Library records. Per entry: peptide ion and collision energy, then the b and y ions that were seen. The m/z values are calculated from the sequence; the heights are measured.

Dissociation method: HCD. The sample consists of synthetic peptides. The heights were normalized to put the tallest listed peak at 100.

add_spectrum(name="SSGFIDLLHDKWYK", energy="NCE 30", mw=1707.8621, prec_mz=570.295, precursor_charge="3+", mz=[147.1128,175.0713,232.0928,310.1761,379.1612,438.7218,492.2453,495.2638,496.2554,551.8058,609.3193,624.3504,665.8613,739.3774,739.3956,767.9062,811.4223,876.4363,989.5203,1102.6044,1217.6313,1330.7155], y=[9,31,5,11,2,6,1,4,6,15,31,8,44,28,28,100,22,19,9,5,8,2], ion=["y1","b2","b3","y2","b4","y6++","b5","y7++","y3","y8++","y9++","y4","y10++","y5","y11++","y12++","y13++","y6","y7","y8","y9","y10"])

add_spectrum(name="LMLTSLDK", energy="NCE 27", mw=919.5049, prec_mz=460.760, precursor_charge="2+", mz=[147.1128,245.1318,262.1397,338.6974,358.2159,375.2238,404.2177,459.2636,462.2558,546.2956,563.3035,659.3796,676.3876,807.4280], y=[3,27,6,1,2,3,2,1,9,1,25,38,100,28], ion=["y1","b2","y2","y6++","b3","y3","y7++","b4","y4","b5","y5","b6","y6","y7"])

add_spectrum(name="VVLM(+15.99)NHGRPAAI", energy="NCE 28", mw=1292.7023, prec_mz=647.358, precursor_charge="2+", mz=[132.1019,199.1441,203.1390,274.1761,312.2282,361.2088,371.2289,418.2303,459.2636,462.2476,491.7480,510.7740,527.3300,546.2925,548.2900,573.3065,581.8111,584.3515,597.8242,710.3654,721.4104,767.3868,835.4533,923.4880,982.4887,1095.5728,1162.6150], y=[1,28,2,1,12,2,25,4,6,5,22,2,5,20,100,6,35,34,23,9,17,3,20,13,11,13,1], ion=["y1","b2","y2","y3","b3","y7++","y4","y8++","b4","b8++","y9++","b9++","y5","b10++","y10++","b5","b11++","y6","y11++","b6","y7","b7","y8","b8","y9","y10","b11"])

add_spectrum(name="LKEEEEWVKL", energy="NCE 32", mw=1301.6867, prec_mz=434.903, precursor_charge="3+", mz=[132.1019,242.1863,260.1969,359.2653,371.2289,500.2715,545.3446,586.3033,595.3086,629.3141,674.3872,758.3567,1061.5150], y=[44,13,100,33,10,6,25,4,4,10,5,7,3], ion=["y1","b2","y2","y3","b3","b4","y4","b9++","y9++","b5","y5","b6","y8"])

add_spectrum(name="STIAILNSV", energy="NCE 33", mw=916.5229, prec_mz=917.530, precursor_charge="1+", mz=[118.0863,189.0870,205.1183,302.1711,319.1612,373.2082,432.2453,486.2922,545.3293,599.3763,713.4192,800.4512], y=[1,5,3,40,4,100,2,22,1,2,1,1], ion=["y1","b2","y2","b3","y3","b4","y4","b5","y5","b6","b7","b8"])

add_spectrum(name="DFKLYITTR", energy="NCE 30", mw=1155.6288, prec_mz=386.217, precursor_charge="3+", mz=[175.1190,189.1108,263.1026,276.1666,377.2143,391.1976,447.7740,490.2984,504.2816,653.3617,667.3450,766.4457], y=[22,1,3,21,100,6,1,21,21,7,20,6], ion=["y1","y3++","b2","y2","y3","b3","y7++","y4","b4","y5","b5","y6"])